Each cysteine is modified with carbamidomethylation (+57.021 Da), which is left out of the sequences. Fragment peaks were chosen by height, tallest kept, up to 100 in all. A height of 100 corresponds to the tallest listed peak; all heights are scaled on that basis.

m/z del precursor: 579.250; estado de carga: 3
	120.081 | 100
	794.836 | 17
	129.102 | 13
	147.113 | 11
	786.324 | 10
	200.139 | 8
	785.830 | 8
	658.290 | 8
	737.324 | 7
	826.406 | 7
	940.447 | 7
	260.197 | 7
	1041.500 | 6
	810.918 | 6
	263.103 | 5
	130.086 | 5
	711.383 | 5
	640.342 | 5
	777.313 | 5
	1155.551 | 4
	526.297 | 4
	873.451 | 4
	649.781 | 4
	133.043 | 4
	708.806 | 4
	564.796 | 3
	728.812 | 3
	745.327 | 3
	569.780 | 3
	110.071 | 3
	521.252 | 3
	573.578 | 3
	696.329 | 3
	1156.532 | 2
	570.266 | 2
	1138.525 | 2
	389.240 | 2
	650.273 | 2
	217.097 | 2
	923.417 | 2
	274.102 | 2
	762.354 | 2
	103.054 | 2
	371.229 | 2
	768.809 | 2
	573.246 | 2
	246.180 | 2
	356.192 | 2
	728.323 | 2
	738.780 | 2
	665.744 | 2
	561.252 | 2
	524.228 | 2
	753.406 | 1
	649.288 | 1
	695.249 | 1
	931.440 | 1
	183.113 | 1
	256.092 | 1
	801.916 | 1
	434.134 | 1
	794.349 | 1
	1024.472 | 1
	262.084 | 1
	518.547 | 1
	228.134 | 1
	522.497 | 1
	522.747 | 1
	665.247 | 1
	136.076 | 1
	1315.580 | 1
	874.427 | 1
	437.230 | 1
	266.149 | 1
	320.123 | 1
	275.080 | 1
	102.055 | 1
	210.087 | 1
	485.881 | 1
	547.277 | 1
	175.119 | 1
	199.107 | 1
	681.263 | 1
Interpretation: FN[Deamidated]GTCNTNDANHEIK
Confidence in the match: 99%
Mods: deamidation on N2 | Cleavages seen: 14 of 14 | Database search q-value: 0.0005 | Observed mass: 1734.728 Da | Residues whose order the peaks leave open: none
Matched peaks:
102.055,E immonium
110.071,H immonium
120.081,F immonium
129.102,y1-H2O
130.086,y1-NH3
133.043,C(cam) immonium
147.113,y1
256.092,int(N[Deamidated]GT-H2O)
260.197,y2
262.084,int(TC)
263.103,b2
274.102,int(N[Deamidated]GT)
275.080,int(CN)
320.123,b3
356.192,y6 2+
371.229,y3-H2O
389.240,y3
434.134,int(N[Deamidated]GTC)
521.252,y9 2+
526.297,y4
573.246,precursor-H2O 3+
573.578,precursor-NH3 3+
640.342,y5
649.288,y11-H2O 2+
649.781,y11-NH3 2+
658.290,y11 2+
665.247,b12-H2O 2+
665.744,b12-NH3 2+
695.249,b6
708.806,y12 2+
711.383,y6
728.323,y13-H2O 2+
728.812,y13-NH3 2+
737.324,y13 2+
738.780,b13 2+
785.830,y14-H2O 2+
786.324,b14-H2O 2+
794.836,y14 2+
826.406,y7
923.417,y8-NH3
940.447,y8
1024.472,y9-NH3
1041.500,y9
1138.525,y10-NH3
1155.551,y10
1315.580,y11

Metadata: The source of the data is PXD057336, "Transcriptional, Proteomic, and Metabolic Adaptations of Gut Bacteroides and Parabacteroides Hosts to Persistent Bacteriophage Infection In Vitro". The digestion used trypsin. Instrument and fragmentation method: Orbitrap Exploris 480, HCD.